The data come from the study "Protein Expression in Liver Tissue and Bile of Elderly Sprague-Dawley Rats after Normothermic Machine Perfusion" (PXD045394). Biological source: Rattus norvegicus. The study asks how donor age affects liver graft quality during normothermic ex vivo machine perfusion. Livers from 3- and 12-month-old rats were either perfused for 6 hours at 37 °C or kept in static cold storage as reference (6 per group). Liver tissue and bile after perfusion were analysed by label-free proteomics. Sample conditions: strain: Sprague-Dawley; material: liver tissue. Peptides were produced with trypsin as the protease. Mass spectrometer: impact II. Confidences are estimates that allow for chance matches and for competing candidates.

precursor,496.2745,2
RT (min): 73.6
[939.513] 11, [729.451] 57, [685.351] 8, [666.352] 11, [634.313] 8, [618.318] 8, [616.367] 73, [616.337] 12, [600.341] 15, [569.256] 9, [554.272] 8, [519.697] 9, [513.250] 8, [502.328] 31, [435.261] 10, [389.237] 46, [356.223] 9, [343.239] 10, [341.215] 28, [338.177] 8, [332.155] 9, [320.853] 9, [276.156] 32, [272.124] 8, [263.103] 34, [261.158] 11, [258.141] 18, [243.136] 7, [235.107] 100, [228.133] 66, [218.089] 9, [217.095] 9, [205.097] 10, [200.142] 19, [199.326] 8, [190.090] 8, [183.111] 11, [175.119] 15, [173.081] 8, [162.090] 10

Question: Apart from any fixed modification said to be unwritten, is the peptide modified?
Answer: No, none to report.

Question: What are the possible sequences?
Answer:
1) DFLNLIEK (99%)

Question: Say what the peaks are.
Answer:
mz,ion
276.156,y2+ +EK
389.237,y3+ +I
502.328,y4+ +L
616.367,y5+ +N
729.451,y6+ +L
263.103,b2+ +DF
356.223,y6-H2O++
235.107,a2+
228.133,internal LN
243.136,internal IE
261.158,internal FL

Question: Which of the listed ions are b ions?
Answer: b2.

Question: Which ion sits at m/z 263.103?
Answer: The peak at m/z 263.103 belongs to b2+, i.e. the first 2 residues (DF), charge 1+.